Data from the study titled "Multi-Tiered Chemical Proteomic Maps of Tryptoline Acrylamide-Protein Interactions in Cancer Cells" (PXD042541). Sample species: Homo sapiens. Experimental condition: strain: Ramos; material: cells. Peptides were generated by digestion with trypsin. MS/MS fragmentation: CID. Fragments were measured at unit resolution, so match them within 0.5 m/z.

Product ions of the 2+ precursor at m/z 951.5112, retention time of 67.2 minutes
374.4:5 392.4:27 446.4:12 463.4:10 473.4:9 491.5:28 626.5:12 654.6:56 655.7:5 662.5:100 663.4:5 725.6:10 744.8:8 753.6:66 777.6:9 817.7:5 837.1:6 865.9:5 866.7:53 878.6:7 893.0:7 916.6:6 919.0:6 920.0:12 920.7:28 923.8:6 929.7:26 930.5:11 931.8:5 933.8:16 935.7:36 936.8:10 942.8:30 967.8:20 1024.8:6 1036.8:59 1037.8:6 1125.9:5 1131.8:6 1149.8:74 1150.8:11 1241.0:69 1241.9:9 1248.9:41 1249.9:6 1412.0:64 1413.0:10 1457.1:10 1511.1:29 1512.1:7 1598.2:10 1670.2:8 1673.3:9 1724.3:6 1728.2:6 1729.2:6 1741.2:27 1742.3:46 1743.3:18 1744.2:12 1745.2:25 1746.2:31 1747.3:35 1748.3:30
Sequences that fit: {"(tmtpro)-SVYVLTGTDSETLGR": "near certain, 99%"}
Monoisotopic mass: 1901.0067 Da
Precursor error: +0.6 ppm
Organism: Homo sapiens
Residues whose order the peaks leave open: S10-E11, T12-G14
Fragment annotation:
b1	392.4
y4	446.4
a2	463.4
b2-18	473.4
b2	491.5
a3	626.5
b3	654.6
b3 M+1	655.7
y6	662.5
y6 M+1	663.4
a4	725.6
b4	753.6
y7	777.6
b5	866.7
y8	878.6
y9	935.7
y9 M+1	936.8
p-18(2+)	942.8
b6	967.8
b7	1024.8
y10	1036.8
y10 M+1	1037.8
b8	1125.9
y11-18	1131.8
y11	1149.8
y11 M+1	1150.8
b9	1241.0
b9 M+1	1241.9
y12	1248.9
y12 M+1	1249.9
y13	1412.0
y13 M+1	1413.0
b11	1457.1
y14	1511.1
y14 M+1	1512.1
b14	1728.2
b14 M+1	1729.2